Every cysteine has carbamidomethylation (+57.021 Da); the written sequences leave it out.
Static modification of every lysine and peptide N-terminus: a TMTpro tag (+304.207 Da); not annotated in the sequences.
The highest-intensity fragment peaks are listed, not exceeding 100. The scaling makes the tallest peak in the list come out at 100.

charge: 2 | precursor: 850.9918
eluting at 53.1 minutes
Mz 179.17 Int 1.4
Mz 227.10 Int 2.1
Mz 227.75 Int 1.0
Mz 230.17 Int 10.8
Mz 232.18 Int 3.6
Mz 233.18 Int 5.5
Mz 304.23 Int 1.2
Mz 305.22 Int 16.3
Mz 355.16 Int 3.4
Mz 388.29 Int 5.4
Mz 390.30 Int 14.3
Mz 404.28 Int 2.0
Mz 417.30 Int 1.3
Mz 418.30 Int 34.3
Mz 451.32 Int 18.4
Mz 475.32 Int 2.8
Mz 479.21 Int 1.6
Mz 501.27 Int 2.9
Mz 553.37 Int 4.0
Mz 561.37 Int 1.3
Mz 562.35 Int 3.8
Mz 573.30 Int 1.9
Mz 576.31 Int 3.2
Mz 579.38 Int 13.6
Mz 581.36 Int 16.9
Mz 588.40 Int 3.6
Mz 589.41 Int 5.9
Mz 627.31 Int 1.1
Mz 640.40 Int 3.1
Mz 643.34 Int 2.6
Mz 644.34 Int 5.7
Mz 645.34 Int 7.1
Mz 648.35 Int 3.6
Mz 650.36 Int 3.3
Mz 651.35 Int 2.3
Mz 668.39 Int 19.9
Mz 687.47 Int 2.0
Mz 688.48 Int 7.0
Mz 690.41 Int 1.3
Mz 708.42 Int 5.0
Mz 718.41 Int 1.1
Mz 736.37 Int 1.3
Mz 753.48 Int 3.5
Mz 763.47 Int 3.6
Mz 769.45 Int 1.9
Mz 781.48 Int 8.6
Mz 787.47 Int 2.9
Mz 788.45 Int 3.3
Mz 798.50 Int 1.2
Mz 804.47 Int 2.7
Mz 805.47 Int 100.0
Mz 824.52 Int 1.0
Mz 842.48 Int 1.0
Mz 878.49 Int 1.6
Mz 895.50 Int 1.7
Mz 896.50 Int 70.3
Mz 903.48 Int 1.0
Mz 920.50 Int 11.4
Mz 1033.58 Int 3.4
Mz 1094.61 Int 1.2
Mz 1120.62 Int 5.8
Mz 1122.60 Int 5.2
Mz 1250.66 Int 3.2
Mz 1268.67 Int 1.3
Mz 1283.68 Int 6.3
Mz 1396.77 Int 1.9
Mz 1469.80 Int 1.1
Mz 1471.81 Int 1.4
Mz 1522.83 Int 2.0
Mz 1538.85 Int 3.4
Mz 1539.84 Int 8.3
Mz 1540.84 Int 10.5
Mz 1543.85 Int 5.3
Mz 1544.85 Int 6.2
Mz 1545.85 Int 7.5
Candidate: LYSLDPEQK
P(correct): 0.99
Mods: only the fixed ones
Bonds covered: 8 of 8
Taxon: Homo sapiens
Measured neutral mass: 1699.969 Da
Peak annotations: PE internal = 227.10; tag ion = 305.22; PEQ internal = 355.16; a(1)+ = 390.30; b(1)+ = 418.30; y(1)+ = 451.32; YSLD internal = 479.21; a(2)+ = 553.37; y(2)-H2O+ = 561.37; y(2)-NH3+ = 562.35; y(2)+ = 579.38; b(2)+ = 581.36; a(3)+ = 640.40; b(3)+ = 668.39; y(3)-H2O+ = 690.41; y(3)+ = 708.42; a(4)+ = 753.48; b(4)-H2O+ = 763.47; b(4)+ = 781.48; y(4)-H2O+ = 787.47; y(4)-NH3+ = 788.45; y(4)+ = 805.47; prec-NH3++ = 842.48; b(5)-H2O+ = 878.49; b(5)+ = 896.50; y(5)-NH3+ = 903.48; y(5)+ = 920.50; y(6)+ = 1033.58; a(7)+ = 1094.61; y(7)+ = 1120.62; b(7)+ = 1122.60; b(8)+ = 1250.66; y(8)+ = 1283.68

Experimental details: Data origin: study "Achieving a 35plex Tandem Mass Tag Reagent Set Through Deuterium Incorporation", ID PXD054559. Sample: Homo sapiens. The sample: material: cells. Proteins were subjected to digestion with trypsin. Dissociation method: HCD.